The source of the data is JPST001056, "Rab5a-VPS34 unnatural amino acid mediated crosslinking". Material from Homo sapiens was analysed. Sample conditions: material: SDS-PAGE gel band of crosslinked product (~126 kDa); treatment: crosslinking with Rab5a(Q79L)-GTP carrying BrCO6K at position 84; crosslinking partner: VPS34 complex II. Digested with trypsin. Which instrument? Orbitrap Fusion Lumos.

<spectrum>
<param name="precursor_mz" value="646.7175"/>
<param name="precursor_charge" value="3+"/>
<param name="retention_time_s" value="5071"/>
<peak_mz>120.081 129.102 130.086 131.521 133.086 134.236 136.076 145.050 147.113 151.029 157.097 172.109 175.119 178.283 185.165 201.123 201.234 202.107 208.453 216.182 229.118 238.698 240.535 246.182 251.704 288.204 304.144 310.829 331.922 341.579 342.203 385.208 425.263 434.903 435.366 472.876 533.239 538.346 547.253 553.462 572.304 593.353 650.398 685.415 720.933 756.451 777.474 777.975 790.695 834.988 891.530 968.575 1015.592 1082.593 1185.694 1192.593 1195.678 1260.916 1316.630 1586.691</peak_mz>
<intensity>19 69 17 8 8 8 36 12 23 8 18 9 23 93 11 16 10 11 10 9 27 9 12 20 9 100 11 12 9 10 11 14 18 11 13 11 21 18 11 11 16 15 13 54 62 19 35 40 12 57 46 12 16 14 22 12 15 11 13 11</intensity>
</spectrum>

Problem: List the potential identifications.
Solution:
- GVIDLAALGITGRQVDLVK (99%)

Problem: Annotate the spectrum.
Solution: a2 129.102, y1-NH3 130.086, y1 147.113, b2 157.097, y2 246.182, internal-IDL 342.203, b4 385.208, y11++ 593.353, y13++ 685.415, y14++ 720.933, y15++ 777.474, y15++ iso1 777.975, y16++ 834.988, y17++ 891.530, y9 1015.592, y11 1185.694

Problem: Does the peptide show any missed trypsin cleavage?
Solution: 1 found, after R13.

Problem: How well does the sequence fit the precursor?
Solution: Computed m/z 646.7176, giving -0.1 ppm error.

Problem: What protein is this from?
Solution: Phosphoinositide 3-kinase regulatory subunit 4 (PIK3R4, Q99570), residues 817 to 835.